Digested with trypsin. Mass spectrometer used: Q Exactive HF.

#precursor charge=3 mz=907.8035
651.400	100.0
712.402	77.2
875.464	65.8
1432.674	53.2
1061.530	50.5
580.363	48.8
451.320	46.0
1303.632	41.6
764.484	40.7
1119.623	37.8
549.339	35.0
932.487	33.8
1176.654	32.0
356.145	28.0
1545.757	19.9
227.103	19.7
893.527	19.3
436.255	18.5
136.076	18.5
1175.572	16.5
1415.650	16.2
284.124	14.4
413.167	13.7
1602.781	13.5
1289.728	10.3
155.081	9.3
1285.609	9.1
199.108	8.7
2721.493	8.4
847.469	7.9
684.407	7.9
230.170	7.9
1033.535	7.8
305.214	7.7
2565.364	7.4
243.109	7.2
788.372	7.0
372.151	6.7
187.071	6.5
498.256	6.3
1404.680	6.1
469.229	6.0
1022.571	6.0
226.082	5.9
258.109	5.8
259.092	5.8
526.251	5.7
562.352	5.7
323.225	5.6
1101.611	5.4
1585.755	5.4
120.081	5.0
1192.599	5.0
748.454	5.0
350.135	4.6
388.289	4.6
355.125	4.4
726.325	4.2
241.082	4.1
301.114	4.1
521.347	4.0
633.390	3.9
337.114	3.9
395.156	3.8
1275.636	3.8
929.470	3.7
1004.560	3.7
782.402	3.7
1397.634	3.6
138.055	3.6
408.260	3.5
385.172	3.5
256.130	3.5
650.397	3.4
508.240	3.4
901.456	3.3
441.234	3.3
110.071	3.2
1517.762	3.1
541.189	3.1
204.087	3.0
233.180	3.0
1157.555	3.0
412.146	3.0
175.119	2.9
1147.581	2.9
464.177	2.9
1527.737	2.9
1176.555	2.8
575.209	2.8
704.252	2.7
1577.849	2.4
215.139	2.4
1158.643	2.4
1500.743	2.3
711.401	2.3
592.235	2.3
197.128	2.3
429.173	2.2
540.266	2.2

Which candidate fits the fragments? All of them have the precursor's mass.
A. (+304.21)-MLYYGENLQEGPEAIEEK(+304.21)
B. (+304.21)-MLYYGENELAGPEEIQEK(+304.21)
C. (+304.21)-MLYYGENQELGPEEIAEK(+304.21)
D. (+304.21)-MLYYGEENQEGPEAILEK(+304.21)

C

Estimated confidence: very strong, 99%
Interpreted peaks: y1 +K(+304.21) (451.320); y2 +E (580.363); y3 +A (651.400); y4 +I (764.484); y5 +E (893.527); y6 +E (1022.571); y7 +P (1119.623); y8 +G (1176.654); y9 +L (1289.728); b1 +(+304.21)-M (436.255); b2 +L (549.339); b3 +Y (712.402); b4 +Y (875.464); b5 +G (932.487); b6 +E (1061.530); b7 +N (1175.572); b8 +Q (1303.632); b9 +E (1432.674); b10 +L (1545.757); b11 +G (1602.781); y2-18 (562.352); y3-18 (633.390); y6-18 (1004.560); y7-18 (1101.611); y8-18 (1158.643); b7-18 (1157.555); b8-18 (1285.609); b9-17 (1415.650); b10-18 (1527.737); b11-17 (1585.755); a1 (408.260); a2 (521.347); a3 (684.407); a4 (847.469); a6 (1033.535); a7 (1147.581); a8 (1275.636); a9 (1404.680); a10 (1517.762); int. GP (155.081); int. GE (187.071); int. PE-28 (199.108); int. PE (227.103); int. EE-18 (241.082); int. NQ (243.109); int. QE (258.109); int. EE (259.092); int. GPE (284.124); int. GEN (301.114); int. YGE (350.135); int. PEE (356.145); int. ENQ (372.151); int. GPEE (413.167); int. GENQ (429.173); int. YGEN (464.177); int. PEEI (469.229); int. PEEIA (540.266); imm. Y (136.076); cleaved tag (305.214)